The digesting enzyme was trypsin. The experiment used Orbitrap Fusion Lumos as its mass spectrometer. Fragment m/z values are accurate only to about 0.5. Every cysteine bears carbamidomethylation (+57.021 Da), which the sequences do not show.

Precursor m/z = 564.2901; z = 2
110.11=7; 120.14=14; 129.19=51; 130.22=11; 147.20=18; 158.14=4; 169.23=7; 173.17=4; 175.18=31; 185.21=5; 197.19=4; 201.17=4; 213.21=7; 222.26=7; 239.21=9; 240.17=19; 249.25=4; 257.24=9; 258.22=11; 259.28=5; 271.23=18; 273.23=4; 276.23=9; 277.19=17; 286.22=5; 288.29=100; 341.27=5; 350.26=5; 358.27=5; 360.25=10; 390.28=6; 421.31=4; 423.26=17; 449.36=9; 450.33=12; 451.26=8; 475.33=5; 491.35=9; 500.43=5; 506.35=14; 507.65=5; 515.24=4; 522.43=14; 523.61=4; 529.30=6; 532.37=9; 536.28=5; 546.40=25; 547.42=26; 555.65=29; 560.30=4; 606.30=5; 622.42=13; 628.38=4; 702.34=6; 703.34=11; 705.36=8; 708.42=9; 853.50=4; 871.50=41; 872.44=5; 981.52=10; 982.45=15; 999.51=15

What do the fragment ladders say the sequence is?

Neutral precursor mass: 1126.566 Da, from m/z 564.2901 at charge 2+.

y ladder, starting at 19.018 for water plus a proton, read from the C-terminus:
y1 147.20: +128.18 = K/Q
y2 276.23: +129.03 = E
y3 423.26: +147.03 = F
y4 522.43: +99.17 = V
y ion 708.42: +185.99 = a gap (could be W, or A + D, or E + G, or S + V, in either order)
y ion 871.50: +163.08 = Y
y ion 999.51: +128.01 = K/Q
Remaining mass between the last y ion and MH+: 128.06 = K/Q

Take a proton (1.007) as the start and read the b series from the N-terminus:
b2 257.24: +256.23 = a gap consistent with K/Q + K/Q
b ion 606.30: +349.06 = a gap (could be W + Y, in either order)
b ion 705.36: +99.06 = V
b ion 981.52: +276.16 = a gap (could be E + F, or E + M(+15.99), or L/I + Y, in either order)
Whole peptide (MH+, less water) minus the last b ion: 128.04 = K/Q

These singly charged ions give only part of the sequence: (K/Q)(K/Q)Y<gap 185.99>VFE(K/Q).

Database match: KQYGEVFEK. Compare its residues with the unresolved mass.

GE weighs 186.064, for the gap of 185.99.
Total: 1126.566 Da calculated, 1126.566 Da from the precursor.

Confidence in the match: confident, 99%
Fragment matches:
* 129.19 = y1-H2O
* 871.50 = y7
* 555.65 = p-H2O^2+
* 240.17 = b2-NH3
* 147.20 = y1
* 423.26 = y3
* 999.51 = y8
* 982.45 = y8-NH3
* 120.14 = imm. F
* 522.43 = y4
* 258.22 = y2-H2O
* 981.52 = b8
* 239.21 = b2-H2O
* 708.42 = y6
* 276.23 = y2
* 257.24 = b2
* 491.35 = b8^2+ or y8-H2O^2+
* 705.36 = b6
* 872.44 = y7 M+1
* 500.43 = y8^2+
* 606.30 = b5
* 523.61 = y4 M+1
* 853.50 = y7-H2O